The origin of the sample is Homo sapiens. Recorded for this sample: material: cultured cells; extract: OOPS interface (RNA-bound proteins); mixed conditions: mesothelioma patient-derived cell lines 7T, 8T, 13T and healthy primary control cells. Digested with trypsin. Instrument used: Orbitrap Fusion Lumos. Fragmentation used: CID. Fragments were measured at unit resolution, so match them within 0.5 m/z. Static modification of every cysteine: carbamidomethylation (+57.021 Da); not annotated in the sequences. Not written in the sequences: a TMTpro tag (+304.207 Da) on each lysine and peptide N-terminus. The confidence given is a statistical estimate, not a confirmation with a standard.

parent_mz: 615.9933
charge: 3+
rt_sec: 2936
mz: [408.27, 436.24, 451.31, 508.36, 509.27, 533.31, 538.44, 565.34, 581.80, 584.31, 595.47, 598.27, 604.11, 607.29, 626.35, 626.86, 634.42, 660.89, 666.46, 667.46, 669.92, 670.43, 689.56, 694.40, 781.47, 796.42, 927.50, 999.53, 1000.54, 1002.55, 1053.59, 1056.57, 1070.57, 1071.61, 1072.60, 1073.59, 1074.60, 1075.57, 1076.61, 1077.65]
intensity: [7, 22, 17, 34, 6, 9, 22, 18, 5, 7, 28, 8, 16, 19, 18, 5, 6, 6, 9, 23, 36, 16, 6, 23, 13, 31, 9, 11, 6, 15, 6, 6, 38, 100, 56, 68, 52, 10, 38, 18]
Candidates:
1. SEISENTDASGK, probability 90%
Chemical formula: C64[13C]14H130N16[15N]4O30 | Taxon: Homo sapiens | Precursor neutral mass: 1844.958 Da | Residues whose order the peaks leave open: S1-I3, S4-T7
Fragment assignments: 451.31 -> y1; 508.36 -> y2; 509.27 -> y2 M+1; 533.31 -> b7^2; 581.80 -> b8-18^2; 595.47 -> y3; 607.29 -> y9^2; 626.35 -> b9^2; 634.42 -> b3; 660.89 -> b10-18^2; 666.46 -> y4; 669.92 -> b10^2; 689.56 -> b11-18^2; 781.47 -> y5